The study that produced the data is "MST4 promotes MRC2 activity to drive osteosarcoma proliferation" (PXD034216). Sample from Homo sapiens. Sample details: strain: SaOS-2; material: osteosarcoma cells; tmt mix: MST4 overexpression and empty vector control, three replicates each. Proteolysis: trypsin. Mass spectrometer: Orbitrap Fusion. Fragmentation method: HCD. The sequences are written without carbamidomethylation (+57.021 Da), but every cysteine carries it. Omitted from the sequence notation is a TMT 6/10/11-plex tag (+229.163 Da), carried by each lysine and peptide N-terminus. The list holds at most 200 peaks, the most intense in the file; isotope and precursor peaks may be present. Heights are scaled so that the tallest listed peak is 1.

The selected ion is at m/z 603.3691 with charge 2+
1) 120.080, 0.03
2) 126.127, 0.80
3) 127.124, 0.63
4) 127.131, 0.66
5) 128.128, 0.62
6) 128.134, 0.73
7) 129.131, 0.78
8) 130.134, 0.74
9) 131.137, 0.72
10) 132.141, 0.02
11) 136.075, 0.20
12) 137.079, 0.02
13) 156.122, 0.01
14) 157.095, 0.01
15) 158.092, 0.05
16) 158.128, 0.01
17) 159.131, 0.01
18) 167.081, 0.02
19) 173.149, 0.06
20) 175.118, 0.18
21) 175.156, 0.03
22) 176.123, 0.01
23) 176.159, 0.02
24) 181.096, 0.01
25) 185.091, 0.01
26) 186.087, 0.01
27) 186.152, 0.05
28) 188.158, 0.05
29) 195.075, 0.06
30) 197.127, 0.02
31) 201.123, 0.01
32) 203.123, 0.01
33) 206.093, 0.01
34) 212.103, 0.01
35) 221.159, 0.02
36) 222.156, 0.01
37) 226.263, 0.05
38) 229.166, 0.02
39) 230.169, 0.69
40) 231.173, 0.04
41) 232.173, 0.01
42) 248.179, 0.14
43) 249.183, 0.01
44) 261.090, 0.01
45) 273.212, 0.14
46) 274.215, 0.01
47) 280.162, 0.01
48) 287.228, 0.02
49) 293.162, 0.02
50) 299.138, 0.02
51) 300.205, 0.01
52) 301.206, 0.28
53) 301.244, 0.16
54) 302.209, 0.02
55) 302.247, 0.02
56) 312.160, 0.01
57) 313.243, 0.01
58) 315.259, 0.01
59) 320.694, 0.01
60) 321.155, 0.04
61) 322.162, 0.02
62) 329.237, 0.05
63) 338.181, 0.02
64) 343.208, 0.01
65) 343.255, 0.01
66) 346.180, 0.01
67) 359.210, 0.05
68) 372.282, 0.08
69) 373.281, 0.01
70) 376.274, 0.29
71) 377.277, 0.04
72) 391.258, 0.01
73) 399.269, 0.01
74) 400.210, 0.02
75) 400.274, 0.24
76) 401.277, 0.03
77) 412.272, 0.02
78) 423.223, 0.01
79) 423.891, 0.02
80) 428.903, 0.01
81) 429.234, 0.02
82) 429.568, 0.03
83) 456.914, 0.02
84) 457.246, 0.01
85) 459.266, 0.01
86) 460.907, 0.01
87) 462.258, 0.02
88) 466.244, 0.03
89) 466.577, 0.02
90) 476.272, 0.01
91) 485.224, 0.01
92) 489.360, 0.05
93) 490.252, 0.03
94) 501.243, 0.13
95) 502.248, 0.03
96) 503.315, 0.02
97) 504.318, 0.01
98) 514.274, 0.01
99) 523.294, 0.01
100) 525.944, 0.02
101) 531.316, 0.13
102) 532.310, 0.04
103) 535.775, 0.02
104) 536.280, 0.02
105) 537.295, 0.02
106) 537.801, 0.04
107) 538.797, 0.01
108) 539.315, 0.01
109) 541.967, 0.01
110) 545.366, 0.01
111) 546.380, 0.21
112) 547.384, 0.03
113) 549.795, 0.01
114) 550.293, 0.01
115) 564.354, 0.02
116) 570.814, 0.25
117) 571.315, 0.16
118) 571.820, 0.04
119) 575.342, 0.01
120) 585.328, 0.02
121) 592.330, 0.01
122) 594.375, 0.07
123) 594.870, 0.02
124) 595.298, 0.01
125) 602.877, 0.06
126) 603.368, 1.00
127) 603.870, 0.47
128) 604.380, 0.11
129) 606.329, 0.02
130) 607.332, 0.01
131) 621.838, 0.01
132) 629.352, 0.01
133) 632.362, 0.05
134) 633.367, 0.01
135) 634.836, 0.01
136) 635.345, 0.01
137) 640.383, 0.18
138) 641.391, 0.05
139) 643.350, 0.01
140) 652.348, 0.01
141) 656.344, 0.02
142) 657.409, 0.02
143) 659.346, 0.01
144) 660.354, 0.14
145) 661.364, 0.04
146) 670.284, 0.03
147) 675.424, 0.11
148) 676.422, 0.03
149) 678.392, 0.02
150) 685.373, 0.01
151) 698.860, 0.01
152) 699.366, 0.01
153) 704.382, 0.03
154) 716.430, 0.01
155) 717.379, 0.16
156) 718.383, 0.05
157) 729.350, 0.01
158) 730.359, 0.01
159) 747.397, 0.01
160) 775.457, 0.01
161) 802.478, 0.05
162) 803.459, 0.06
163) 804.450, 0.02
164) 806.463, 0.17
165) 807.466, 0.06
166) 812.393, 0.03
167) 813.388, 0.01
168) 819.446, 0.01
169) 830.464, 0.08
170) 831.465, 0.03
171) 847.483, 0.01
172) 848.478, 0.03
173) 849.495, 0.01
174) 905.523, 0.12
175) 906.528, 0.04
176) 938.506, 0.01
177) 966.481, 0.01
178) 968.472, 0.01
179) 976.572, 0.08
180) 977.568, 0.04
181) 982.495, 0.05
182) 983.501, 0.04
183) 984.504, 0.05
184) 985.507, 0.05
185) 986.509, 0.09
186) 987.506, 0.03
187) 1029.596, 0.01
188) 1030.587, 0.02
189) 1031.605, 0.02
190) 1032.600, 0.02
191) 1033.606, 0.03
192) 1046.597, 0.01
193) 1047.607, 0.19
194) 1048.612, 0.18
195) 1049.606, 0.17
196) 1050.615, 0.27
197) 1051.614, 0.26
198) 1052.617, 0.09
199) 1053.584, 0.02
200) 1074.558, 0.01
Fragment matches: 126.13 reporter, 127.12 reporter, 127.13 reporter, 128.13 reporter, 128.13 reporter, 129.13 reporter, 130.13 reporter, 131.14 reporter, 132.14 reporter isotope, 230.17 intact tag, 231.17 intact tag isotope, 232.17 intact tag 2nd isotope, 273.21 a1, 274.22 a1 isotope, 301.21 b1, 302.21 b1 isotope, 372.28 a2, 373.28 a2 isotope, 376.27 y1, 377.28 y1 isotope, 400.27 b2, 401.28 b2 isotope, 489.36 y2, 503.32 a3, 504.32 a3 isotope, 531.32 b3, 546.38 y3, 547.38 y3 isotope, 603.37 prec++, 603.87 prec++ isotope, 632.36 a4, 633.37 a4 isotope, 657.41 y4-H2O, 660.35 b4, 675.42 y4, 676.42 y4 isotope, 699.37 b5-H2O, 717.38 b5, 718.38 b5 isotope, 806.46 y5, 807.47 y5 isotope, 830.46 b6, 831.47 b6 isotope, 905.52 y6, 906.53 y6 isotope
Matches: {"AVMEGIK": "99%"}
Precursor error: -1.6 ppm
Matched intensity: 65%
Bonds covered: 6 of 6
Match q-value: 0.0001
Source protein: CAP-Gly domain-containing linker protein 2 (CLIP2, Q9UDT6)
Organism: Homo sapiens
Neutral mass: 1204.724 Da
Order not shown by the fragments: none